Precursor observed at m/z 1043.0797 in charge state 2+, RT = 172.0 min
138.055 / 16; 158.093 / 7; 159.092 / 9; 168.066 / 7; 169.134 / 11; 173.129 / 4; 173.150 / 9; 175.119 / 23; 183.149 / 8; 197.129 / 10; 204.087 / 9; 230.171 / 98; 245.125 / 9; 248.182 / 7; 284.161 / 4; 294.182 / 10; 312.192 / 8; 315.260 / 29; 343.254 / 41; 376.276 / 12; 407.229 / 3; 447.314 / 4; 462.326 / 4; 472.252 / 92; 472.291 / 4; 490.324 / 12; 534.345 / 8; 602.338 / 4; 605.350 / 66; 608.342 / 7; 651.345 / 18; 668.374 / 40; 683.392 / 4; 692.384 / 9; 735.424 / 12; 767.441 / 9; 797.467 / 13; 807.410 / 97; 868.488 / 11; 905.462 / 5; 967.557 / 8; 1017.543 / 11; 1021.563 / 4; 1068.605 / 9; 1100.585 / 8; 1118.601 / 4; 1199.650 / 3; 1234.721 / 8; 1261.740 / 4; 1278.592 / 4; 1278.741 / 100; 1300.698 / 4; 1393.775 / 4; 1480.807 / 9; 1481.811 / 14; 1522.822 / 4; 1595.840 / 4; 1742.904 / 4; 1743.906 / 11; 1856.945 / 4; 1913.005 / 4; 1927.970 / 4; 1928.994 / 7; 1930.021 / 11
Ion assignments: 175.119 (y1), 472.252 (y4), 668.374 (y6), 767.441 (y7), 868.488 (y8), 967.557 (y9), 1068.605 (y10), 1278.741 (y12), 1393.775 (y13), 1480.807 (y14), 1595.840 (y15), 1742.904 (y16), 343.254 (b1), 490.324 (b2), 605.350 (b3), 692.384 (b4), 807.410 (b5), 1017.543 (b7), 1118.601 (b8), 158.093 (y1-NH3), 245.125 (y2-NH3), 651.345 (y6-NH3), 1100.585 (b8-H2O), 1199.650 (b9-H2O), 1300.698 (b10-H2O), 315.260 (a1), 462.326 (a2), 169.134 (int VP-CO), 197.129 (int VP), 294.182 (int PIT-H2O), 312.192 (int PIT), 407.229 (int VPVE(-18.01)), 230.171 (intact tag), 1481.811 (y14+i)
Leading candidate: (+229.16)-LFDSDPITVTVPVE(-18.01)VSR (moderate, 80%); alternatively (+229.16)-LFDSDPITVTVPVEVS(-18.01)R (very low, 10%)
Measured neutral mass: 2084.145 Da

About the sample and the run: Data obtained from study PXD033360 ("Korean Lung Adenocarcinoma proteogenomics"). Sample: Homo sapiens. Recorded for this sample: material: lung tissue; clinical group: never-smoker lung adenocarcinoma without EGFR or ALK alteration; extract: tryptic peptides, high-pH reversed-phase fraction, global proteome; fraction: 8. Digested with trypsin. The instrument was Q Exactive, and the fragmentation method was HCD.